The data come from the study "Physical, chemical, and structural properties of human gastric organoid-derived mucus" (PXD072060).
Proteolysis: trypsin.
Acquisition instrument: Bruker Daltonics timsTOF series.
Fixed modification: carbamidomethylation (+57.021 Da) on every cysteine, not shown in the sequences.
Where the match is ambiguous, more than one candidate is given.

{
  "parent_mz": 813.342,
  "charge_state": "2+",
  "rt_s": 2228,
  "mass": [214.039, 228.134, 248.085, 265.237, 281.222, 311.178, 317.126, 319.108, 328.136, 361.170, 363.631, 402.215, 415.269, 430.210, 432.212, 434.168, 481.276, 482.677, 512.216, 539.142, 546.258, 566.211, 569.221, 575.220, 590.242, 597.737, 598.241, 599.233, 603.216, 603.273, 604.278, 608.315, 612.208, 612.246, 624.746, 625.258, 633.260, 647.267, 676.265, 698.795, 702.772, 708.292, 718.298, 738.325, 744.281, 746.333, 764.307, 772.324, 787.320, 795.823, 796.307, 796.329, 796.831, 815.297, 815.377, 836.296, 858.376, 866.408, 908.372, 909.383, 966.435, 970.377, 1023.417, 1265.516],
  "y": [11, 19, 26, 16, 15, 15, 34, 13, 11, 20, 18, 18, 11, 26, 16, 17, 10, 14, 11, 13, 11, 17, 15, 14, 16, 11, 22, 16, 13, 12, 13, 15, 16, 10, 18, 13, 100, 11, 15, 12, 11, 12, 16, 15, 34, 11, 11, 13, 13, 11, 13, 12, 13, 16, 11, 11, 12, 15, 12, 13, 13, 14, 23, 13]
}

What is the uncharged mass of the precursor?
1624.669 Da = 2 × (m/z − 1.00728).

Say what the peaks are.
248.085 = y2 +ND; 361.170 = y3 +L; 432.212 = y4 +A; 546.258 = y5 +N; 603.273 = y6 +G; 718.298 = y7 +D; 317.126 = b3 +VCG; 430.210 = b4 +L; 590.242 = b5 +C; 647.267 = b6 +G; 908.372 = b8 +NF; 1023.417 = b9 +D; 1265.516 = b12 +GNA; 744.281 = b7-NH3; 402.215 = a4; 434.168 = int. GNFD; 909.383 = b8 iso1

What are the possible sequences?
VCGLCGNFDGNALND 0.99

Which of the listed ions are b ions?
b3, b4, b5, b6, b8, b9 and b12.

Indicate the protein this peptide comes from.
Mucin 5AC, oligomeric mucus/gel-forming (MUC5AC, A0A8W4FM62, Sus scrofa), residues 994 to 1008; number of other genes with the same peptide: 6.